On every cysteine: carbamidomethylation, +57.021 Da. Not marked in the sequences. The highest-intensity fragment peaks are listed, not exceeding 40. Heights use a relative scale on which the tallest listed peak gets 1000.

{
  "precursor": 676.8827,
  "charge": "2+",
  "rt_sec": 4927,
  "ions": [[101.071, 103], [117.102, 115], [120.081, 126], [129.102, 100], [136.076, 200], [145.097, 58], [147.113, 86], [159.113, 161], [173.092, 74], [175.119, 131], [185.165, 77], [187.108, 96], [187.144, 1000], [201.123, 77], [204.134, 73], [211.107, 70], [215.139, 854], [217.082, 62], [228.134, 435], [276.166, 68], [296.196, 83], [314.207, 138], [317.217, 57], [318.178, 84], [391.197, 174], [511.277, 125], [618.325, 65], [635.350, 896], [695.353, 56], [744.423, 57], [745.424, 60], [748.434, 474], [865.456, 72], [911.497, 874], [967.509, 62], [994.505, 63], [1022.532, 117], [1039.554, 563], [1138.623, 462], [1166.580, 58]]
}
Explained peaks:
175.119	y1+ +R
276.166	y2+ +T
635.350	y5+ +PYV
318.178	y5++
748.434	y6+ +L
911.497	y7+ +Y
1039.554	y8+ +Q
1138.623	y9+ +V
215.139	b2+ +TI
314.207	b3+ +V
618.325	y5-NH3+
1022.532	y8-NH3+
511.277	y8-H2O++
296.196	b3-H2O+
187.144	a2+
201.123	int(VT)
228.134	int(VQ)
391.197	int(VQY)
101.071	imm. Q
136.076	imm. Y
Candidate sequences:
* TIVQYLPYVTR (very high, 99%)
Mods: none; Formula: C64H101N15O17; Precursor error: +0.6 ppm; Matched intensity: 81%; Cleavages seen: 7 of 10; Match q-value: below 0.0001

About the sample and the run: Organism: Marchantia polymorpha. Digestion: trypsin. Run on Q Exactive Plus, fragmented with HCD.